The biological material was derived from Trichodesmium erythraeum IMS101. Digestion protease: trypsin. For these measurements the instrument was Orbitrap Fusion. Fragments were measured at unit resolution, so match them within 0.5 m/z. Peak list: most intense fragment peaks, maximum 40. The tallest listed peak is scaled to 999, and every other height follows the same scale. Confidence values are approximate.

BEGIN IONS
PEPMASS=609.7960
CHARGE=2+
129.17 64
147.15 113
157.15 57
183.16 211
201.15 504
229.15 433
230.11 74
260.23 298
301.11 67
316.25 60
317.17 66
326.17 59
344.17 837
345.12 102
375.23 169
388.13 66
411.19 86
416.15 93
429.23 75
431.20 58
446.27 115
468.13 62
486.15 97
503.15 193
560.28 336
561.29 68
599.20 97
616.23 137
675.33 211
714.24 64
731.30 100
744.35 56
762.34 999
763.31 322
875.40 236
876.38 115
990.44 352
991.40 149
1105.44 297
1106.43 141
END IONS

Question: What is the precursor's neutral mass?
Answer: Neutral mass = 2 × (m/z − 1.00728) = 1217.577 Da.

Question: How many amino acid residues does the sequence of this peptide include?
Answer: Length: 11 residues.

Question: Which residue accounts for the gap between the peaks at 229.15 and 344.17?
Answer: The two peaks differ by 115.02; this matches aspartate (D), residue mass 115.03.

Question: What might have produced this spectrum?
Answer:
#1 LDDLSDNADLK, confident, 99%

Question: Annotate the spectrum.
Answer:
147.15: y1
260.23: y2
375.23: y3
446.27: y4
560.28: y5
675.33: y6
762.34: y7
875.40: y8
990.44: y9
1105.44: y10
229.15: b2
344.17: b3
129.17: y1-H2O
744.35: y7-H2O
326.17: b3-H2O
201.15: a2
316.25: a3
561.29: y5 iso1
763.31: y7 iso1
876.38: y8 iso1
991.40: y9 iso1
1106.43: y10 iso1

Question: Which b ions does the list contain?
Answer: b2 and b3.

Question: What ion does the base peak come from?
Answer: At m/z 762.34 the ion is y7, which denotes the last 7 residues (SDNADLK), charge 1+.